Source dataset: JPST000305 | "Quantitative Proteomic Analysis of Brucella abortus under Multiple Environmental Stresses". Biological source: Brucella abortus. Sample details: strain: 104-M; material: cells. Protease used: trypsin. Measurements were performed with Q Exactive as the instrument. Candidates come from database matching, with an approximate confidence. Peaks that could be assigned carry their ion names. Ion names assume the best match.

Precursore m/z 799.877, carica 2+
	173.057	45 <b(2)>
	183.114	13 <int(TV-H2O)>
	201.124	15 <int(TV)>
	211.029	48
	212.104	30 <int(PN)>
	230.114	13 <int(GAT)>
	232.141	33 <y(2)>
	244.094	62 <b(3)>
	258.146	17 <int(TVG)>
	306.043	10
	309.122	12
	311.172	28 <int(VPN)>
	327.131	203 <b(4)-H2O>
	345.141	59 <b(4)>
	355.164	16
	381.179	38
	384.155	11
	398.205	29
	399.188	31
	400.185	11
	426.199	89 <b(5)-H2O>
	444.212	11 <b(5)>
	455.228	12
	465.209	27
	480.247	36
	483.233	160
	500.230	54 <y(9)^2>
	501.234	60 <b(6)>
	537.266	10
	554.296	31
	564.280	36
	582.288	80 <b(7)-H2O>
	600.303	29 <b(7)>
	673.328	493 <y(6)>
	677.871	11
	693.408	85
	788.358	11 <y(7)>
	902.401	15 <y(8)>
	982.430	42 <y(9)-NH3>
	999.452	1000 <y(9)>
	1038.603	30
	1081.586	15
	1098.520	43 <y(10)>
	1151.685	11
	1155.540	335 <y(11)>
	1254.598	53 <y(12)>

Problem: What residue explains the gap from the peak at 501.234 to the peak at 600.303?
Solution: They sit 99.069 apart, and that matches valine (V) (residue mass 99.068).

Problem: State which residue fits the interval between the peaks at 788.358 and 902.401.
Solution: The spacing of 114.043 matches asparagine (N), whose residue mass is 114.043.

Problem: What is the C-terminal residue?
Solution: R, that is, arginine.

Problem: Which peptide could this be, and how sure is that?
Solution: DGATVGVPNDPTNEGR [high]

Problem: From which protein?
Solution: Lipoprotein (BruAb2_0273, Q579H7), residues 137 to 152.